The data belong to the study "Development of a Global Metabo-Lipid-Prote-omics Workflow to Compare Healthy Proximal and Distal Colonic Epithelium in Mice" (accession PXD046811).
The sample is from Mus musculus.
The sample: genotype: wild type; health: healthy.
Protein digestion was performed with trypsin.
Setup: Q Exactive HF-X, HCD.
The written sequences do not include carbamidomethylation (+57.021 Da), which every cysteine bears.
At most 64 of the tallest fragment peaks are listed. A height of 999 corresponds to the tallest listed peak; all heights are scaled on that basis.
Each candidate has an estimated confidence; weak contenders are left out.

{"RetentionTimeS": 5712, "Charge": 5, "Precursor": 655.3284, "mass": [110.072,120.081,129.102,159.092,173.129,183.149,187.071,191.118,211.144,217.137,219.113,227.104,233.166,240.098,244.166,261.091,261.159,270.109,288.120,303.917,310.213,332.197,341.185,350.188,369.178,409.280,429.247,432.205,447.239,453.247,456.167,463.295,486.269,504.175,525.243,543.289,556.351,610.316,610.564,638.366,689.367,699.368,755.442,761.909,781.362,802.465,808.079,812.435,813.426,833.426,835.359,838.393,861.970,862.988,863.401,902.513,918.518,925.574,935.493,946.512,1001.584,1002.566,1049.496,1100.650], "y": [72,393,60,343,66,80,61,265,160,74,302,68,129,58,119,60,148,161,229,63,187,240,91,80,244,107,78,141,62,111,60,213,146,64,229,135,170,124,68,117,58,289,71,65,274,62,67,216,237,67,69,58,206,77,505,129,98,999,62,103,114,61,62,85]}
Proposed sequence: AFLMEQDPENDFLVTSHIHLHVPEGATPK [90%]
PTMs: none | Formula: C147H222N38O45S | Theoretical neutral mass: 3271.5972 Da | Precursor mass error: +2.6 ppm | Matched intensity: 30% | Bond coverage: 10 of 28 | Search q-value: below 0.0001 | From protein: Lon protease homolog, mitochondrial (Lonp1, Q8CGK3) | Taxon: Mus musculus | Order taken from the database: A1-F2, M4-D7, P8-F12, S16-L20, H21-V22, P23-T27, P28-K29
Assignments: y2 at 244.166; y7 at 699.368; y7++ at 350.188; y9 at 935.493; y14++ at 761.909; y15++ at 812.435; y16++ at 861.970; y17++ at 918.518; y22+++ at 813.426; b2 at 219.113; b3 at 332.197; y1-H2O at 129.102; y7-H2O++ at 341.185; a2 at 191.118; int(MEQD) at 504.175; imm(H) at 110.072; imm(F) at 120.081